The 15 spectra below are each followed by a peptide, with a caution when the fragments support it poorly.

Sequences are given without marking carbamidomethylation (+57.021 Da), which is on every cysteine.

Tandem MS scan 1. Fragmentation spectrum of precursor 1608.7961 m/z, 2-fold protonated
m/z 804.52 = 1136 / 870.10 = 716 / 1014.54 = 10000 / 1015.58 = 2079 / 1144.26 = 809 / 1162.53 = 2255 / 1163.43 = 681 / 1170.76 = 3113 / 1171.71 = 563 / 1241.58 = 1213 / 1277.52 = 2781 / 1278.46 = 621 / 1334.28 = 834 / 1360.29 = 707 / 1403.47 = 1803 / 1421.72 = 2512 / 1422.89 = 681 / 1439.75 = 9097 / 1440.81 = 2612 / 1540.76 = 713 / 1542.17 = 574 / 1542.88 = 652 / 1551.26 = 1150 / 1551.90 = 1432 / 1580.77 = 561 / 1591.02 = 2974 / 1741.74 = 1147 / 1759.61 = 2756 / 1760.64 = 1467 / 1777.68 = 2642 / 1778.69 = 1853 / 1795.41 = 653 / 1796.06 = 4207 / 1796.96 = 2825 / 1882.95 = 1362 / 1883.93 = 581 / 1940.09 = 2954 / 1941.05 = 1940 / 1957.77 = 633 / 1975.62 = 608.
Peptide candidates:
- N[Deamidated]GIVIEQDYEN[Deamidated]GSPTGTPTAGVPITDLTINK [85%]
Precursor neutral mass: 3215.578 Da
Annotation: 804.52 = y7 | 1014.54 = y9 | 1162.53 = b10 | 1163.43 = b10 M+1 | 1170.76 = y11 | 1171.71 = y11 M+1 | 1241.58 = y12 | 1277.52 = b11 | 1278.46 = b11 M+1 | 1334.28 = b12 | 1360.29 = y26 2+ | 1403.47 = b13-H2O | 1421.72 = b13 | 1439.75 = y14 | 1440.81 = y14 M+1 | 1540.76 = y15 | 1542.17 = y30-H2O 2+ | 1551.26 = y30 2+ | 1580.77 = y16-NH3 | 1759.61 = b17-H2O | 1760.64 = b17-H2O M+1 | 1777.68 = b17 | 1778.69 = b17 M+1 | 1796.06 = y18 | 1796.96 = y18 M+1 | 1882.95 = y19 | 1883.93 = y19 M+1 | 1940.09 = y20 | 1941.05 = y20 M+1 | 1957.77 = b19-H2O | 1975.62 = b19

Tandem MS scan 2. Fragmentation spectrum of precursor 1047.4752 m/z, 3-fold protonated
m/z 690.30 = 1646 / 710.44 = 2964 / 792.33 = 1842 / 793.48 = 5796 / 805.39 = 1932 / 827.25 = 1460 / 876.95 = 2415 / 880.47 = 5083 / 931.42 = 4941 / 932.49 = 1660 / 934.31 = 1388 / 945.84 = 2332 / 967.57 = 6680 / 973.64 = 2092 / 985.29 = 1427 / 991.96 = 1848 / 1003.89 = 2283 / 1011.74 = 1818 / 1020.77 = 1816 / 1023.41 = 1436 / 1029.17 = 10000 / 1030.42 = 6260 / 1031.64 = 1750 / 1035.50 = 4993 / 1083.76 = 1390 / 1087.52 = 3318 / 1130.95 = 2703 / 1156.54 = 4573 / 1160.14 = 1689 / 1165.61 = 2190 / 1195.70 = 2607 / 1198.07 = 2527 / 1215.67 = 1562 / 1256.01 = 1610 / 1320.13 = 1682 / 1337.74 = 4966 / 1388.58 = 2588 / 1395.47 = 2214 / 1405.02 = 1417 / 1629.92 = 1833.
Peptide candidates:
- APNAIGWSFTTQNE[Methyl]GPEMDISSPDFVCR [35%]
- APNAIGWSFTTQNEGPE[Methyl]MDISSPDFVCR [5%]
The doubt is over which residue is modified.
Precursor neutral mass: 3139.404 Da
Annotation for the first candidate: 710.44 = b7 | 793.48 = y6 | 805.39 = y14 2+ | 876.95 = y15 2+ | 880.47 = y7 | 934.31 = y16 2+ | 967.57 = y8 | 973.64 = b18 2+ | 1087.52 = b20 2+ | 1130.95 = b21 2+ | 1165.61 = b22-H2O 2+ | 1195.70 = y10 | 1337.74 = y23 2+

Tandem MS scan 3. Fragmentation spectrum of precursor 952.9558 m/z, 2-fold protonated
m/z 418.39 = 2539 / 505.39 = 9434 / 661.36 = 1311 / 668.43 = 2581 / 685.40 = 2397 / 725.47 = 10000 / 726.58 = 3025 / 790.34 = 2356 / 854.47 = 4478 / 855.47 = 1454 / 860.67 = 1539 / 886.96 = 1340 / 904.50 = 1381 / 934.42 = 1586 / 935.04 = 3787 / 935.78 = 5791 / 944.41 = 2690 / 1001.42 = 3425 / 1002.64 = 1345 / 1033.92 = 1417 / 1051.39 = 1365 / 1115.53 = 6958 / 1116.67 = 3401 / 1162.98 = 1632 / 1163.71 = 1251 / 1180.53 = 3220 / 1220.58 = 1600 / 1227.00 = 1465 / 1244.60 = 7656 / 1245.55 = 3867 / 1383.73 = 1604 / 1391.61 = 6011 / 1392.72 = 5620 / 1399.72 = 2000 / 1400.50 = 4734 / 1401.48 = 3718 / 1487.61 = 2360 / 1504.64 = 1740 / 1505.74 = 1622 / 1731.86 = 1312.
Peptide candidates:
- VSN[Deamidated]VLFENFEGYSSGVR [90%]
Precursor neutral mass: 1903.897 Da
Annotation: 418.39 = y4 | 505.39 = y5 | 661.36 = b6 | 668.43 = y6 | 725.47 = y7 | 726.58 = y7 M+1 | 790.34 = b7 | 854.47 = y8 | 855.47 = y8 M+1 | 904.50 = b8 | 1001.42 = y9 | 1051.39 = b9 | 1115.53 = y10 | 1116.67 = y10 M+1 | 1163.71 = b10-NH3 | 1180.53 = b10 | 1220.58 = b11-NH3 | 1244.60 = y11 | 1245.55 = y11 M+1 | 1383.73 = b12-NH3 | 1391.61 = y12 | 1392.72 = y12 M+1 | 1400.50 = b12 | 1401.48 = b12 M+1 | 1487.61 = b13 | 1504.64 = y13 | 1505.74 = y13 M+1

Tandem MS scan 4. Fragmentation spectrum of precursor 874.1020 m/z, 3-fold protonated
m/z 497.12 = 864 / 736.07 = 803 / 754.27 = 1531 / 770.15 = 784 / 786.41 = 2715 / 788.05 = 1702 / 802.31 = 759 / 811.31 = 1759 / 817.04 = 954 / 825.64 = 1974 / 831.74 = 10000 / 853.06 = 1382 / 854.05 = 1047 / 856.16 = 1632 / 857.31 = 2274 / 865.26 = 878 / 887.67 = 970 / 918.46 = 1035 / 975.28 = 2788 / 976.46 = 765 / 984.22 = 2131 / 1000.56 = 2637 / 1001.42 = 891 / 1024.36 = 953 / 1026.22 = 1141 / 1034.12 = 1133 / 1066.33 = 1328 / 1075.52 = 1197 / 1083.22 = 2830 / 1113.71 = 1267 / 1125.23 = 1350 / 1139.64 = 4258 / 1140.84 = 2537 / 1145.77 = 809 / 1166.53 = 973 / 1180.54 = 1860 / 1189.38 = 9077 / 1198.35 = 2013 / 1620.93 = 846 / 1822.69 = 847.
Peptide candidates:
- AGPN[Deamidated]DVVYFDHGAYIITDTVQVPK [65%]
Precursor neutral mass: 2619.284 Da
Annotation: 754.27 = b14 2+ | 786.41 = y7 | 811.31 = b15 2+ | 831.74 = y22 3+ | 887.67 = y8 | 975.28 = b18 2+ or y17-H2O 2+ | 984.22 = y17 2+ | 1000.56 = y9 | 1001.42 = y9 M+1 | 1026.22 = b19 2+ | 1075.52 = b20 2+ | 1083.22 = y19 2+ | 1113.71 = y10 | 1139.64 = b21 2+ | 1180.54 = b22-NH3 2+ or b22-H2O 2+ | 1189.38 = b22 2+ | 1198.35 = y21 2+ | 1620.93 = b15

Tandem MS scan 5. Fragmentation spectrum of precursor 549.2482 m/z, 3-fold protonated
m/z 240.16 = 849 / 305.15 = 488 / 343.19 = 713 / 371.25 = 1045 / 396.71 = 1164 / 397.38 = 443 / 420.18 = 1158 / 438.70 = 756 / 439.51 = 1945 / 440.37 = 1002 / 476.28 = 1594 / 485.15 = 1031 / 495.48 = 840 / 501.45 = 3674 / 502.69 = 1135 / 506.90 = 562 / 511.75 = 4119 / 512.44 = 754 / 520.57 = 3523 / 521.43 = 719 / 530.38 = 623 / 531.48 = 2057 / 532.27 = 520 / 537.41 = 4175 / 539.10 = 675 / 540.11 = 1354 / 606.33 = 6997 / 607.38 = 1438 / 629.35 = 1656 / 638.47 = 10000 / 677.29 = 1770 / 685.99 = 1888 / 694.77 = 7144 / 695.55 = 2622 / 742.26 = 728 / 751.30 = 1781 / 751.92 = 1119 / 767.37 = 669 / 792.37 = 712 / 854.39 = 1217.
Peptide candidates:
- GSLIGHSDSN[Deamidated]AGEDTGK [98%]
Precursor neutral mass: 1644.723 Da
Annotation: 240.16 = b3-H2O | 305.15 = y3 | 343.19 = a4 | 371.25 = b4 | 396.71 = y8 2+ | 420.18 = y4 | 476.28 = b10-H2O 2+ | 485.15 = b10 2+ | 501.45 = y15 3+ | 511.75 = b11-H2O 2+ | 520.57 = b11 2+ | 530.38 = y16 3+ | 606.33 = y6 | 607.38 = y6 M+1 | 629.35 = y13-H2O 2+ | 638.47 = y13 2+ | 677.29 = y7 | 685.99 = y14-H2O 2+ | 694.77 = y14 2+ | 751.30 = y15 2+ | 767.37 = b8 | 792.37 = y8 | 854.39 = b9

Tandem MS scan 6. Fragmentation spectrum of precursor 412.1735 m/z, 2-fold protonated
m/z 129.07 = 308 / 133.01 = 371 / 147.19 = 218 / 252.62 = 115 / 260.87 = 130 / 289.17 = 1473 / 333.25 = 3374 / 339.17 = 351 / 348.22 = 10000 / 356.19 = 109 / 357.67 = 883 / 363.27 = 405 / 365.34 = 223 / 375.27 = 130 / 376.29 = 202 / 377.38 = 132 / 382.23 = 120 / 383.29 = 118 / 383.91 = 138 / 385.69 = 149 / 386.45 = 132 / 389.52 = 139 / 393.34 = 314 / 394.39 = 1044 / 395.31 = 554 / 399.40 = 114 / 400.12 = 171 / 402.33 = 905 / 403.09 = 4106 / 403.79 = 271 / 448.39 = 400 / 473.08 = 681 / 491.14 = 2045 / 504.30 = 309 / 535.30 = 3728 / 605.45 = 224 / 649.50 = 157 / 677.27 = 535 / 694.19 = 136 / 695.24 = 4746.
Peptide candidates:
- GACSN[Deamidated]WK [99%]
Precursor neutral mass: 822.332 Da
Annotation: 129.07 = b2 | 147.19 = y1 | 289.17 = b3 | 333.25 = y2 | 348.22 = y5 2+ | 376.29 = b4 | 403.09 = parent-H2O 2+ | 448.39 = y3 | 473.08 = b5-H2O | 491.14 = b5 | 535.30 = y4 | 695.24 = y5

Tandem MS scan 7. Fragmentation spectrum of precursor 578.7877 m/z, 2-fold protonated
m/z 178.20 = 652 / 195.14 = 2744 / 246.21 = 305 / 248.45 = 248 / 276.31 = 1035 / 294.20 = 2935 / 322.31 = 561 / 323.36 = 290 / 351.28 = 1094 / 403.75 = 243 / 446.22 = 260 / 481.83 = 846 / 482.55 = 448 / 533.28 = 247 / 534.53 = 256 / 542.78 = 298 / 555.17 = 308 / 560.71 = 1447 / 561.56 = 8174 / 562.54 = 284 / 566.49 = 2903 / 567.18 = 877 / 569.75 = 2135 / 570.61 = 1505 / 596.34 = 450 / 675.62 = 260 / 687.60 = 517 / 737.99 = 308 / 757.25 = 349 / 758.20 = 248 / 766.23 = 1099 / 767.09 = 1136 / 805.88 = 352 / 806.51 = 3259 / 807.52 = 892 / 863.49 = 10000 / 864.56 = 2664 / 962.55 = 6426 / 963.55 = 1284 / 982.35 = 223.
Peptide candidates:
- GHVGPINCFR [99%]
Precursor neutral mass: 1155.561 Da
Annotation: 195.14 = b2 | 276.31 = b3-H2O | 294.20 = b3 | 322.31 = y2 | 351.28 = b4 | 403.75 = y6 2+ | 481.83 = y8 2+ | 561.56 = b6 | 562.54 = b6 M+1 | 569.75 = parent-H2O 2+ | 596.34 = y4 | 675.62 = b7 | 806.51 = y6 | 807.52 = y6 M+1 | 863.49 = y7 | 864.56 = y7 M+1 | 962.55 = y8 | 963.55 = y8 M+1

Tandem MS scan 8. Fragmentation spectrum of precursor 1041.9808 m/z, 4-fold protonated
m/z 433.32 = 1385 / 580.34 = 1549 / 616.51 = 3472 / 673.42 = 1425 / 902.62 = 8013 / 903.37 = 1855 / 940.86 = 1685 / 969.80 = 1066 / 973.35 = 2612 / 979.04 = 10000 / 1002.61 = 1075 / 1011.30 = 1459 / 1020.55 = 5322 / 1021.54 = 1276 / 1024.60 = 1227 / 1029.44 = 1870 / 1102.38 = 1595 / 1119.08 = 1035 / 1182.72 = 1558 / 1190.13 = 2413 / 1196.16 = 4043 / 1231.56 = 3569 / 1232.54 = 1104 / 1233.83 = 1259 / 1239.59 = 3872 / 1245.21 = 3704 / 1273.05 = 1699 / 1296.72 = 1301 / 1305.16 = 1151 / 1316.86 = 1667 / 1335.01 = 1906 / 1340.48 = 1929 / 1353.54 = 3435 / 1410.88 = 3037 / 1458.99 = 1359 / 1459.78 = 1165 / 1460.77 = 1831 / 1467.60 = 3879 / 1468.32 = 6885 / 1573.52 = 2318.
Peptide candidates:
- KPVGGLFTGTGAE[Methyl]QDACYHQACDNIDNPNPETLFTNAK [25%]
- KPVGGLFTGTGAEQDACYHQACD[Methyl]NIDNPNPETLFTNAK [5%]
- KPVGGLFTGTGAEQD[Methyl]ACYHQACDNIDNPNPETLFTNAK [5%]
The doubt is over which residue is modified.
Precursor neutral mass: 4163.894 Da
Annotation for the first candidate: 433.32 = y4 | 580.34 = y5 | 616.51 = y11 2+ | 673.42 = y12 2+ | 902.62 = b25 3+ | 940.86 = b26 3+ | 979.04 = b27 3+ | 1002.61 = b19 2+ | 1011.30 = b28 3+ | 1020.55 = y9 | 1021.54 = y9 M+1 | 1102.38 = b21 2+ | 1196.16 = b33 3+ | 1231.56 = y11 | 1232.54 = y11 M+1 | 1239.59 = b23 2+ | 1245.21 = b34 3+ | 1296.72 = b24 2+ | 1316.86 = b36 3+ | 1353.54 = b25 2+ | 1410.88 = b26 2+ | 1460.77 = y13 | 1467.60 = b27 2+ | 1573.52 = b29 2+ or y14

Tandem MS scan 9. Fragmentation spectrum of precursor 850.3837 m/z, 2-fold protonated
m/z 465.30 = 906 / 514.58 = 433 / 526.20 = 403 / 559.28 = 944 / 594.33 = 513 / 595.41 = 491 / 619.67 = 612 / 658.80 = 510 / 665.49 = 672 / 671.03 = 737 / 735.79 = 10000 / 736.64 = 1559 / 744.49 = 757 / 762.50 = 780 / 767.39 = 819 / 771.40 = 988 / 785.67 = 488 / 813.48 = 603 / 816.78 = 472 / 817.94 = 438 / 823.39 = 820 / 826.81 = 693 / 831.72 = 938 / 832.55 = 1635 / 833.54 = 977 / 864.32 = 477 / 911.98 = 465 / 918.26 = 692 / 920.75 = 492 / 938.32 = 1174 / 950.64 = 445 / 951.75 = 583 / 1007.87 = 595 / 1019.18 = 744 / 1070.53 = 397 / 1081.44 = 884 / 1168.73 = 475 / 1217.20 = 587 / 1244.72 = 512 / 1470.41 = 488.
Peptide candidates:
- ASAPEYE[Methyl]SWAEFGNK [90%]
Precursor neutral mass: 1698.753 Da
Annotation: 465.30 = y4 | 594.33 = y5 | 665.49 = y6 | 735.79 = y12 2+ | 744.49 = b7-H2O | 771.40 = y13 2+ | 938.32 = y8 | 1081.44 = y9 | 1244.72 = y10

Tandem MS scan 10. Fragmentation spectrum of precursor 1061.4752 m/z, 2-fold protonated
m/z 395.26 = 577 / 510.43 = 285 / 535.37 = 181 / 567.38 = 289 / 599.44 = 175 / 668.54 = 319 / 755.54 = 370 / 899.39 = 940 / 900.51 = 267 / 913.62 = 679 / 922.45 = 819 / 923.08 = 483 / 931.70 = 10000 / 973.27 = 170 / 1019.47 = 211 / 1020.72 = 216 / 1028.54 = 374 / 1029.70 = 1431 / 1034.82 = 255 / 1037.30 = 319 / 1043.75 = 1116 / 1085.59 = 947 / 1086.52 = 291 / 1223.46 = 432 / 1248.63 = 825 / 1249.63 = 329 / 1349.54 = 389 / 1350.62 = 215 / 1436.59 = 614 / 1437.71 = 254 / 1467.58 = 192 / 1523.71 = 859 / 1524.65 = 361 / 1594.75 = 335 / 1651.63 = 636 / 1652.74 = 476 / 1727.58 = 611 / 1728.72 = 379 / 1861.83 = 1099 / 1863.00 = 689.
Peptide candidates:
- IM[Oxidation]PLGASSTYGEGSSTGN[Deamidated]GYR [98%]
From protein: SGNH hydrolase-type esterase domain-containing protein (BN1723_011745, A0A0G4LAB8)
Precursor neutral mass: 2120.936 Da
Annotation: 395.26 = y3 | 567.38 = y5 | 599.44 = b6 | 899.39 = y9 | 900.51 = y9 M+1 | 922.45 = y19-H2O 2+ | 931.70 = y19 2+ | 1019.47 = b10-H2O | 1028.54 = y10 | 1037.30 = b10 | 1085.59 = y11 | 1086.52 = y11 M+1 | 1223.46 = b12 | 1248.63 = y12 | 1249.63 = y12 M+1 | 1523.71 = y15 | 1524.65 = y15 M+1 | 1651.63 = y17 | 1652.74 = y17 M+1 | 1727.58 = b18 | 1728.72 = b18 M+1 | 1861.83 = y19 | 1863.00 = y19 M+1

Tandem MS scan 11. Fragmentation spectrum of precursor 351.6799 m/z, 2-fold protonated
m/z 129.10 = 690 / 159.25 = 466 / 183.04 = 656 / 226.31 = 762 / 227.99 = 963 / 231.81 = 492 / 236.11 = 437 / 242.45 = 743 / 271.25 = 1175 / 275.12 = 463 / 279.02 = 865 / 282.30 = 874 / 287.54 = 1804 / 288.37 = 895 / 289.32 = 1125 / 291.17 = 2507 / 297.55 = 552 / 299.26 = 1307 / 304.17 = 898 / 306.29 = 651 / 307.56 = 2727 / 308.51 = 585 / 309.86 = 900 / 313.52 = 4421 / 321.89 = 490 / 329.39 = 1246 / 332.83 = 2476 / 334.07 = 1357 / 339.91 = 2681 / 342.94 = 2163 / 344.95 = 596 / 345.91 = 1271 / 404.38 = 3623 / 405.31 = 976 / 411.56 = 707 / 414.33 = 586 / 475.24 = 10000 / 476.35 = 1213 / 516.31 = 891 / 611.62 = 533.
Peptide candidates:
- AGVAN[Deamidated]NR [85%]
- AGVANN[Deamidated]R [10%]
The doubt is over which residue is modified.
Precursor neutral mass: 701.345 Da
Annotation for the first candidate: 129.10 = b2 | 227.99 = b3 | 271.25 = y2-H2O or a4 | 289.32 = y2 | 299.26 = b4 | 342.94 = parent-H2O 2+ | 404.38 = y3 | 405.31 = y3 M+1 | 414.33 = b5 | 475.24 = y4 | 476.35 = y4 M+1

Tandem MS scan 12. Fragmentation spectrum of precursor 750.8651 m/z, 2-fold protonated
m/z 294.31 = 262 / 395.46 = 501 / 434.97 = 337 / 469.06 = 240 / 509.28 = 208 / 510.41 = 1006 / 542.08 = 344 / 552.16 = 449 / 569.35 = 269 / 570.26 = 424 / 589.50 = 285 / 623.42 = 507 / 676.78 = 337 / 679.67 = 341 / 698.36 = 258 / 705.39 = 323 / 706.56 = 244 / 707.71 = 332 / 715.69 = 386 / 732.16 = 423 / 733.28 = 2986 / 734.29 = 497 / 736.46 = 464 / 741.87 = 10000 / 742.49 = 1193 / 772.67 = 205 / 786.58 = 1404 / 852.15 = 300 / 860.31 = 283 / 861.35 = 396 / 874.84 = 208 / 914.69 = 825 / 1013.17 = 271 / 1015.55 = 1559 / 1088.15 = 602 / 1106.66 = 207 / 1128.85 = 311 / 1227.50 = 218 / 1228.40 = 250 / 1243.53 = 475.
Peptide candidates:
- QEDLTQYLN[Deamidated]TFK [98%]
Precursor neutral mass: 1499.716 Da
Annotation: 294.31 = y2 | 395.46 = y3 | 510.41 = y4 | 569.35 = b5-H2O | 570.26 = b5-NH3 | 623.42 = y5 | 698.36 = b6-NH3 | 741.87 = parent-H2O 2+ | 786.58 = y6 | 914.69 = y7 | 1015.55 = y8 | 1106.66 = b9 | 1128.85 = y9

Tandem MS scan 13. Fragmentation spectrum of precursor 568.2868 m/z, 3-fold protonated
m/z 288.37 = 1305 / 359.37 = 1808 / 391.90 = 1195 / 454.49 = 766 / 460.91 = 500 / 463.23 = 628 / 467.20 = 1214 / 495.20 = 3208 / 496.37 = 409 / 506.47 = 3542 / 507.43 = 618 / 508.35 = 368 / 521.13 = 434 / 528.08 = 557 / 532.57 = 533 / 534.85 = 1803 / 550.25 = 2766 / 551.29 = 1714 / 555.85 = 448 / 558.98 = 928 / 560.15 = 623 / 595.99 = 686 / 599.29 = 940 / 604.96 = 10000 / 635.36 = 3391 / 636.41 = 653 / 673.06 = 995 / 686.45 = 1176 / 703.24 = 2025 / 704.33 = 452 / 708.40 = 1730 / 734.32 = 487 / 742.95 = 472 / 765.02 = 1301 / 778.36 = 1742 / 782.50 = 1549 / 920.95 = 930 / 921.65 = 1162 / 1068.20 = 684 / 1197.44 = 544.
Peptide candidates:
- FALYPGEE[Methyl]FEFALR [80%]
- FALYPGE[Methyl]EFEFALR [10%]
The doubt is over which residue is modified.
Precursor neutral mass: 1701.839 Da
Annotation for the first candidate: 288.37 = y2 | 359.37 = y3 | 391.90 = y6 2+ | 454.49 = y7-H2O 2+ | 463.23 = y7 2+ | 495.20 = b4 | 496.37 = b4 M+1 | 506.47 = y4 | 507.43 = y4 M+1 | 528.08 = y8 2+ | 534.85 = b9 2+ | 595.99 = y10-H2O 2+ | 599.29 = b10 2+ | 604.96 = y10 2+ | 635.36 = y5 | 636.41 = y5 M+1 | 673.06 = b11 2+ | 686.45 = y11 2+ | 708.40 = b12 2+ | 742.95 = y12 2+ | 765.02 = b13 2+ | 778.36 = b7 or y13 2+ | 782.50 = y6 | 921.65 = b8 | 1197.44 = b10

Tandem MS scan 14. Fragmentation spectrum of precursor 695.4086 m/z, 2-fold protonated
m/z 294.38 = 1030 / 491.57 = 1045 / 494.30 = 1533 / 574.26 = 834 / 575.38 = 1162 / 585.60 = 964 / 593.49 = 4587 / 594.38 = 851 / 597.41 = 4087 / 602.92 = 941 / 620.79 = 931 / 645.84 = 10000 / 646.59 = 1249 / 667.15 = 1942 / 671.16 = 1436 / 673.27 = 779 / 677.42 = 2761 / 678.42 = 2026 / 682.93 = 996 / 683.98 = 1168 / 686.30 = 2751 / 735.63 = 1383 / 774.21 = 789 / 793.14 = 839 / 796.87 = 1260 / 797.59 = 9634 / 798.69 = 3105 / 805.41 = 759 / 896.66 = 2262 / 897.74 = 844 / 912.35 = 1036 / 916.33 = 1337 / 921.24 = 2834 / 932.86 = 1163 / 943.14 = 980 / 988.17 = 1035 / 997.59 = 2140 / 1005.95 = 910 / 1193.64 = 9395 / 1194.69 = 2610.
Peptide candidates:
- VPPVTVPN[Deamidated]TLPVR [98%]
Precursor neutral mass: 1388.803 Da
Annotation: 294.38 = b3 | 494.30 = b5 | 575.38 = b6-H2O | 585.60 = y5 | 593.49 = b6 | 594.38 = b6 M+1 | 597.41 = y11 2+ | 645.84 = y12 2+ | 673.27 = b7-NH3 | 686.30 = parent-H2O 2+ | 797.59 = y7 | 798.69 = y7 M+1 | 805.41 = b8 | 896.66 = y8 | 897.74 = y8 M+1 | 997.59 = y9 | 1193.64 = y11 | 1194.69 = y11 M+1

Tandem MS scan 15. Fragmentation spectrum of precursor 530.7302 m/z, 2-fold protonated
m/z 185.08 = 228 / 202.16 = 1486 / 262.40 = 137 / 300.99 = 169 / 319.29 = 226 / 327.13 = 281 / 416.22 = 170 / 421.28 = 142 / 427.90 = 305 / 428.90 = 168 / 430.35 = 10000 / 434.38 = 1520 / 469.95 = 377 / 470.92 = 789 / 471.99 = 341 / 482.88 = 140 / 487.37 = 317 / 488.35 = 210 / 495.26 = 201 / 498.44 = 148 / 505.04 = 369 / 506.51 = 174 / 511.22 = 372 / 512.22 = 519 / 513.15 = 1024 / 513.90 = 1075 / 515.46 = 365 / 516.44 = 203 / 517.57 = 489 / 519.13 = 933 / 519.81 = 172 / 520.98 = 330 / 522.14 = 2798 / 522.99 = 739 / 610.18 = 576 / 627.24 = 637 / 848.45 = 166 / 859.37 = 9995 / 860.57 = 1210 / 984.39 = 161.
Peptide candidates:
- SNPNDVN[Deamidated]GDK [98%]
Precursor neutral mass: 1059.446 Da
Annotation: 185.08 = b2-NH3 | 202.16 = b2 | 319.29 = y3 | 430.35 = y8 2+ | 434.38 = y4 | 487.37 = y9 2+ | 511.22 = b5-NH3 | 515.46 = y5-H2O | 610.18 = b6-NH3 | 627.24 = b6 | 859.37 = y8

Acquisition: This sample is of Verticillium longisporum origin. The sample: strain: Vl43; material: culture supernatant (exoproteome); medium: simulated xylem medium; time: 4 days in test medium after 4 days pre-culture. The protease here was trypsin. The mass spectrometer used was LTQ Orbitrap Velos, with CID as the fragmentation method. Fragment masses are of low resolution, good to about 0.5 m/z.